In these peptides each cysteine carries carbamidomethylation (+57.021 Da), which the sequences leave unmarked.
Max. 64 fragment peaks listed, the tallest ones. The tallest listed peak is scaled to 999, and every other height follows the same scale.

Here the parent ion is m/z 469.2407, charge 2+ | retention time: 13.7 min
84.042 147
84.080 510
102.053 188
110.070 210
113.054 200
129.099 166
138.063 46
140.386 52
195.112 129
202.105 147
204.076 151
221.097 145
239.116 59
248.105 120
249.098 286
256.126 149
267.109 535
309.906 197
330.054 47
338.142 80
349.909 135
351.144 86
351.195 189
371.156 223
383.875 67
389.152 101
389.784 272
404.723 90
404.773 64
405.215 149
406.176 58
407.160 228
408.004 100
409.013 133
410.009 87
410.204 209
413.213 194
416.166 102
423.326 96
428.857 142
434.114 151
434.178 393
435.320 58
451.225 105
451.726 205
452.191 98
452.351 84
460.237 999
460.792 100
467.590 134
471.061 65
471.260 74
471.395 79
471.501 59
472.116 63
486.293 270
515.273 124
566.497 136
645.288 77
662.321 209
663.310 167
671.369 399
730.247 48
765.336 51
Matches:
  EHANPLEK (confident)
Modifications: none
Calculated mass: 936.4665 Da
Matched intensity: 40%
Organism: Haloferax mediterranei
Ions assigned: 460.237 = parent-H2O 2+, 267.109 = b2, 84.080 = immonium K-NH3, 671.369 = y6, 434.178 = b4-H2O, 249.098 = b2-H2O, 486.293 = y4, 110.070 = immonium H, 662.321 = b6, 452.191 = b4, 404.723 = y7 2+, 338.142 = b3, 645.288 = b6-NH3, 239.116 = a2

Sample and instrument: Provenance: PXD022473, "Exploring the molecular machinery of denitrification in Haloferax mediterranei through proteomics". Source species: Haloferax mediterranei ATCC 33500. Conditions of this sample: strain: R-4 (ATCC 33500); material: membrane fraction (detergent micelles); genotype: wild type; treatment: anaerobic with 50 mM nitrate (denitrifying); time: 6 days anaerobic incubation; medium: 20% salt water with 0.5% yeast extract; extract: Triton X-100 solubilised membrane proteins; method: reversed-phase peptide LC, positive ESI QTOF, Auto MS/MS. Proteins were subjected to digestion with trypsin. Fragmentation: CID.